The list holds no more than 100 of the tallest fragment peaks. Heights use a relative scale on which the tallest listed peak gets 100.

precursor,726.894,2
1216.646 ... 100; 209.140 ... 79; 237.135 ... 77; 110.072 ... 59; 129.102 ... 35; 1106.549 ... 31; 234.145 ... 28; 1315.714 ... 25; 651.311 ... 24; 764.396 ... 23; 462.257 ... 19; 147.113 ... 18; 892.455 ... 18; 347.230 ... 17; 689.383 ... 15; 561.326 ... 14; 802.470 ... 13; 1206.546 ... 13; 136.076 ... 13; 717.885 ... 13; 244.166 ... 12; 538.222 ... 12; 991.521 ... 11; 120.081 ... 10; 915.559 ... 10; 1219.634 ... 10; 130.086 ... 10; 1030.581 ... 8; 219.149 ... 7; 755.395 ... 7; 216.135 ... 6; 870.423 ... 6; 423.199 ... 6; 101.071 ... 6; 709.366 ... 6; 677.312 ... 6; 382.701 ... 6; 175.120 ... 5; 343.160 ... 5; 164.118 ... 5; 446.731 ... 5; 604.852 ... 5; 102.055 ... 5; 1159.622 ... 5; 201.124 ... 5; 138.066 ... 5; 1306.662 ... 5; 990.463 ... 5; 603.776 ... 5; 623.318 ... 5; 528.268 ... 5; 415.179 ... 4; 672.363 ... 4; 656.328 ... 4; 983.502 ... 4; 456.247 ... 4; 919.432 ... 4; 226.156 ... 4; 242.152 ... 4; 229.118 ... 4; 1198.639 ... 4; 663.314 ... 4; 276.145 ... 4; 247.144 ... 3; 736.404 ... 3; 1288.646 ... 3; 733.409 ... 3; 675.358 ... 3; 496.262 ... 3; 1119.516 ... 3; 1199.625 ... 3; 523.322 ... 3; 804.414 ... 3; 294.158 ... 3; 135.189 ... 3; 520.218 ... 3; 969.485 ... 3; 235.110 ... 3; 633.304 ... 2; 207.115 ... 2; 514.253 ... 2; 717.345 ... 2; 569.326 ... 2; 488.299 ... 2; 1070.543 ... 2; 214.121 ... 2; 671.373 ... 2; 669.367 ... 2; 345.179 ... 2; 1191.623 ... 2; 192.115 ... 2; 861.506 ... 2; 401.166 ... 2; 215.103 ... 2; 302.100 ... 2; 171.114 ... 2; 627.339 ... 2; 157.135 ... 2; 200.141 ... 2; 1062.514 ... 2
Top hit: HVGEDIIQVDLSK [0.50]; HVGEDLIQVDLSK [0.50]
Leucine and isoleucine cannot be told apart here.
Precursor neutral mass: 1451.773 Da
Identified fragments (first sequence): y_11 1216.646; a_2 209.140; b_2 237.135; immonium H 110.072; y_1-H2O 129.102; b_10 1106.549; y_2 234.145; y_12 1315.714; b_6 651.311; b_7 764.396; y_4 462.257; y_1 147.113; b_8 892.455; y_3 347.230; y_6 689.383; y_5 561.326; y_7 802.470; parent-H2O++ 717.885; b_5 538.222; b_9 991.521; y_8 915.559; b_11 1219.634; y_1-NH3 130.086; y_9 1030.581; y_2-H2O 216.135; b_4 423.199; immonium Q 101.071; b_7++ 382.701; int QVD 343.160; b_8++ 446.731; immonium E 102.055; y_10 1159.622; int LS 201.124; b_12 1306.662; a_6 623.318; y_6-NH3 672.363; int IQVD 456.247; int IQ 242.152; int DI 229.118; y_11-H2O 1198.639; b_3-H2O 276.145; a_7 736.404; b_12-H2O 1288.646; b_9++ 496.262; y_11-NH3 1199.625; b_3 294.158; b_5-H2O 520.218; b_6-H2O 633.304; y_6-H2O 671.373; int VGED 401.166; int VD 215.103; int GED 302.100

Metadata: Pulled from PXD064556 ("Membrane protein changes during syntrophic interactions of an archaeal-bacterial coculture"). The study covers Nitratidesulfovibrio vulgaris str. Hildenborough and Methanococcus maripaludis S2. Sample conditions: treatment: monoculture; material: whole cells; medium: CCMA medium, anaerobic, 37 °C; time: stationary phase. Peptides were generated by digestion with trypsin. MS instrument: Orbitrap Exploris 480 | fragmentation: HCD.